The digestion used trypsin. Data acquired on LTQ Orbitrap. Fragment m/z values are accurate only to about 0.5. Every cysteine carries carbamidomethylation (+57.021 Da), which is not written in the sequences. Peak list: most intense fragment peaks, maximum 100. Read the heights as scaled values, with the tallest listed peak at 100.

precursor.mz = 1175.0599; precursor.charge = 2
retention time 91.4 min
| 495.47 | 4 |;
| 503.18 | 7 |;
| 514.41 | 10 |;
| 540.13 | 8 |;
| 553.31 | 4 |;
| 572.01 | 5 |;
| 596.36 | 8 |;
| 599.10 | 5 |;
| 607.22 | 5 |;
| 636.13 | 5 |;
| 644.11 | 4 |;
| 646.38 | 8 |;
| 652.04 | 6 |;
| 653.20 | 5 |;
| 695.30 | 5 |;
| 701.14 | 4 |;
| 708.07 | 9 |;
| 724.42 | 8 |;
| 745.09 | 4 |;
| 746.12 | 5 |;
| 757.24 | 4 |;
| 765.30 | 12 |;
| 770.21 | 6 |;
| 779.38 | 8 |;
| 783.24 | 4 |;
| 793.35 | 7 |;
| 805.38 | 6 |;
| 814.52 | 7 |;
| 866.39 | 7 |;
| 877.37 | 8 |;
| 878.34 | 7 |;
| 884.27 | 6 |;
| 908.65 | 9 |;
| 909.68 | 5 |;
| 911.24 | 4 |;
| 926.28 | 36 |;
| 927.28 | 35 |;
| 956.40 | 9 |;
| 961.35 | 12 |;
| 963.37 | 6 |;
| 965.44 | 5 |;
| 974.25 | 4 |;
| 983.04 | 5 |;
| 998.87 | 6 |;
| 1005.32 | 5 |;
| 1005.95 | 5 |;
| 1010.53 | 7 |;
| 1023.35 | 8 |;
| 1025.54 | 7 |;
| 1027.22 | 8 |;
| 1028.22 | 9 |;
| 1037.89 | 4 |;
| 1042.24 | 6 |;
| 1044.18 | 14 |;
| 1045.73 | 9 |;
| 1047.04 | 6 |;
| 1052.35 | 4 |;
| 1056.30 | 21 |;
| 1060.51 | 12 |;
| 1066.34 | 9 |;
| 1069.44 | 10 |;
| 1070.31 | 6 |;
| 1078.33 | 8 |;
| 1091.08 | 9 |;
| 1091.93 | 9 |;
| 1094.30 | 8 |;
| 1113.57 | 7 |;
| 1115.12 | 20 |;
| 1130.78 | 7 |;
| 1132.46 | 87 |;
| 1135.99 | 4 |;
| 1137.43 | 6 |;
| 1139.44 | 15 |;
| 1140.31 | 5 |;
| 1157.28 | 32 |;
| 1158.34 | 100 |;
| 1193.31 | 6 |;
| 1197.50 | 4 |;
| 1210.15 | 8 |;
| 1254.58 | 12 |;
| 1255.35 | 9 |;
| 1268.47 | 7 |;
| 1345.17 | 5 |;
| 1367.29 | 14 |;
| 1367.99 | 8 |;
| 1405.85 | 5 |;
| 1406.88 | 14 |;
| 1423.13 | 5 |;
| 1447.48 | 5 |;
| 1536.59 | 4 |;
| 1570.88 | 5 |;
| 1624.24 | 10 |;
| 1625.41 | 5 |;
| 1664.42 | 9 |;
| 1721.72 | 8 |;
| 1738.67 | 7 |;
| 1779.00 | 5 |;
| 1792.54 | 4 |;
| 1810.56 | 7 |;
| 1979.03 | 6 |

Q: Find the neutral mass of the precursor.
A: The value is 2348.105 Da, the product of (m/z − 1.00728) and 2.

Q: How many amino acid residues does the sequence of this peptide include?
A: Its length is 22 residues.

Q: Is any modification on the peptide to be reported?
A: No modifications to list.

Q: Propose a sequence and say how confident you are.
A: {"APGQADANGEALDNVFFESLQR": "99%"}

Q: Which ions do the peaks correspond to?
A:
mz,ion
926.28,y7
1139.44,y9
1367.29,y11
1254.58,y10
765.30,b9-NH3
708.07,b8-NH3
1091.08,y20^2
779.38,y6
1078.33,b12-NH3
540.13,b6
1721.72,y15-NH3
1025.54,y8
503.18,y4
1738.67,y15
1193.31,b13-NH3
1140.31,y9 M+1
911.24,b10

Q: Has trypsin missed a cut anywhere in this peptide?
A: None present.